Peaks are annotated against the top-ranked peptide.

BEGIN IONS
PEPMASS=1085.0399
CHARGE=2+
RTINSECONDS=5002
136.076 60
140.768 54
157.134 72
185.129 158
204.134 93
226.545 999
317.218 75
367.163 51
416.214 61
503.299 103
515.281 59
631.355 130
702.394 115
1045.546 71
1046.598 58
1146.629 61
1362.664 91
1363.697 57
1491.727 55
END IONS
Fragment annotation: y_2 +GK = 204.13; y_3 +I = 317.22; y_4 +W = 503.30; y_6 +GA = 631.36; y_7 +A = 702.39; y_11 = 1146.63; y_14 +ESE = 1491.73; b_2 +AL = 185.13; b_6 = 515.28; a_2 = 157.13; imm Y = 136.08
Shortlist:
#1 ALVSSGYESETTEIAGAWIGK (secure, 99%)
Mods: none
Chemical formula: C96H149N23O34
Precursor mass error: +0.7 ppm
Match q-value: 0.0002

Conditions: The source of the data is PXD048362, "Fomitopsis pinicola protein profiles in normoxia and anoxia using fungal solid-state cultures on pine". Taxonomy: Fomitopsis pinicola. The digesting enzyme was trypsin. Instrument for these spectra: Orbitrap Exploris 480.